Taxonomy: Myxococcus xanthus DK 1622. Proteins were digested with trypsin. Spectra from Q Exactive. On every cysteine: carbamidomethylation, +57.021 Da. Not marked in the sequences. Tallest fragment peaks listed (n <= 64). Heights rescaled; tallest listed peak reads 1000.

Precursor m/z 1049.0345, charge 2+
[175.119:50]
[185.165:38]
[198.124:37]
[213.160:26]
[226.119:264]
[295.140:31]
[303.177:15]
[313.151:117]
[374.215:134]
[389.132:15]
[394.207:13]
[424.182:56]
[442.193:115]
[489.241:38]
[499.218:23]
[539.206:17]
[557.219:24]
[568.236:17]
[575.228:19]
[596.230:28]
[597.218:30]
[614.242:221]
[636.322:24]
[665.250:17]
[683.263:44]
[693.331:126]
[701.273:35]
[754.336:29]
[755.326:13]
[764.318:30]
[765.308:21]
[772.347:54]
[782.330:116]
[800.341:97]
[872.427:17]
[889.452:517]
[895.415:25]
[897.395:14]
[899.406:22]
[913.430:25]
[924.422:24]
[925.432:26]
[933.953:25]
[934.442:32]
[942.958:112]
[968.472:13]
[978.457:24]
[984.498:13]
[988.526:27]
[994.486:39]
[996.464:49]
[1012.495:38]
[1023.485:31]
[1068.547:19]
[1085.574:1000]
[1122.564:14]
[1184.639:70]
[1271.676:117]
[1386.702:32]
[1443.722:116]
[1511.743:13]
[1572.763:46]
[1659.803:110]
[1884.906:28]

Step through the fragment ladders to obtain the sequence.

The precursor at m/z 1049.0345, charge 2+, has a neutral mass of 2096.054 Da.

y series, C-terminal residue first, counted from water plus a proton (19.018):
y1 175.119: +156.101 = R
y2 303.177: +128.058 = Q
y3 374.215: +71.038 = A
y4 489.241: +115.026 = D
y6 693.331: +204.090 = a gap that fits F + G (order open)
y8 889.452: +196.121 = a gap that fits P + V (order open)
y9 988.526: +99.074 = V
y10 1085.574: +97.048 = P
y11 1184.639: +99.065 = V
y12 1271.676: +87.037 = S
y13 1386.702: +115.026 = D
y14 1443.722: +57.020 = G
y15 1572.763: +129.041 = E
y16 1659.803: +87.040 = S
y18 1884.906: +225.103 = a gap that fits P + Q (order open)
Final y -> MH+: 212.16 = a gap that fits L/I + V (order open)

Starting from a proton (1.007), the b series reads from the N-terminus:
b2 213.160: +212.153 = a gap that fits L/I + V (order open)
b(n) 913.430: +700.270 = residues left unassigned
b(n) 1012.495: +99.065 = V

That gives (212.153 Da)(225.103 Da)SEGDSVPV(196.121 Da)(204.090 Da)DAQR; these steps do not settle the rest.

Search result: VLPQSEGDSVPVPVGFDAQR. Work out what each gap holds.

VL weighs 212.152, for the gap of 212.153.
PQ weighs 225.111, for the gap of 225.103.
PV weighs 196.121, for the gap of 196.121.
GF weighs 204.090, for the gap of 204.090.
Calculated mass 2096.054 Da; observed 2096.054 Da.

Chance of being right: 99%
Ion assignments: 175.12 y(1), 185.17 a(2), 198.12 int PQ-CO, 213.16 b(2), 226.12 int PQ, 295.14 int PQS-H2O, 303.18 y(2), 313.15 int PQS, 374.22 y(3), 389.13 int SEGD, 442.19 int PQSE, 489.24 y(4), 499.22 int PQSEG, 614.24 int PQSEGD, 693.33 y(6), 872.43 y(8)-NH3, 889.45 y(8), 895.42 b(9)-H2O, 913.43 b(9), 933.95 y(18)-H2O++, 934.44 y(18)-NH3++, 942.96 y(18)++, 984.50 a(10), 988.53 y(9), 994.49 b(10)-H2O, 1012.50 b(10), 1068.55 y(10)-NH3, 1085.57 y(10), 1184.64 y(11), 1271.68 y(12), 1386.70 y(13), 1443.72 y(14), 1572.76 y(15), 1659.80 y(16), 1884.91 y(18)